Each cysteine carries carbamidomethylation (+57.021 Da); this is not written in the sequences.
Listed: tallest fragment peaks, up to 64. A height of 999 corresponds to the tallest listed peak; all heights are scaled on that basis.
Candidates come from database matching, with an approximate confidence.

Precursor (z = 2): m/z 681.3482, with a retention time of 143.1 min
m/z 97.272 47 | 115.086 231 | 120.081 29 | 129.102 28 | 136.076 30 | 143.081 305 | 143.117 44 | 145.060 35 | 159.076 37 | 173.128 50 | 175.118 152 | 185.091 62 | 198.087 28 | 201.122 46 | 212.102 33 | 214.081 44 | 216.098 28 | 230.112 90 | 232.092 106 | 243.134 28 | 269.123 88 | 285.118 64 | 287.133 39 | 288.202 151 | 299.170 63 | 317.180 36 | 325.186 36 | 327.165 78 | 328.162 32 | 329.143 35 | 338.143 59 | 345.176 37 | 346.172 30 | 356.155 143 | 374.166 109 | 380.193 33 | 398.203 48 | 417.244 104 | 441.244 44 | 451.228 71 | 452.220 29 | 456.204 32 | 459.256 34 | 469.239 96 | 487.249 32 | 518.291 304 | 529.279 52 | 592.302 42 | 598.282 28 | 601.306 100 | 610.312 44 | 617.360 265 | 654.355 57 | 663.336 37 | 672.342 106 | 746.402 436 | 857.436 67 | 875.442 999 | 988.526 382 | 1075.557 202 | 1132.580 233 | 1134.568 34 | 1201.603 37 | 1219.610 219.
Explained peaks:
| m/z | ion |
|---|---|
| 115.09 | a2+ |
| 143.08 | b2+ |
| 145.06 | internal SG |
| 159.08 | internal AS |
| 173.13 | internal SI-CO |
| 175.12 | y1+ |
| 198.09 | internal ASG-H2O |
| 201.12 | internal SI |
| 212.10 | b3-H2O+ |
| 214.08 | internal SGS-H2O |
| 216.10 | internal ASG |
| 230.11 | b3+ |
| 232.09 | internal SGS |
| 243.13 | internal IE |
| 269.12 | b4-H2O+ |
| 287.13 | b4+ |
| 288.20 | y2+ |
| 345.18 | internal SGSI |
| 346.17 | a5+ |
| 356.16 | b5-H2O+ |
| 374.17 | b5+ |
| 417.24 | y3+ |
| 459.26 | a6+ |
| 469.24 | b6-H2O+ |
| 487.25 | b6+ |
| 518.29 | y4+ |
| 529.28 | y9-H2O++ |
| 598.28 | b7-H2O+ |
| 601.31 | y11-H2O++ |
| 610.31 | y11++ |
| 617.36 | y5+ |
| 672.34 | parent-H2O++ |
| 746.40 | y6+ |
| 857.44 | y7-H2O+ |
| 875.44 | y7+ |
| 988.53 | y8+ |
| 1075.56 | y9+ |
| 1132.58 | y10+ |
| 1201.60 | y11-H2O+ |
| 1219.61 | y11+ |
Proposed sequence: AASGSIEEVTELR (99%)
Modified residues: none
Formula: C56H96N16O23
Theoretical neutral mass: 1360.6834 Da
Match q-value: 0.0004
Measured neutral mass: 1360.682 Da
Stretches of unproven order: none

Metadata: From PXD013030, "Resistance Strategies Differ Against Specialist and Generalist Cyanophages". Conditions of this sample: organism: Synechococcus; treatment: cyanophage infection. Digest: trypsin. Instrument = Q Exactive; fragmentation = HCD.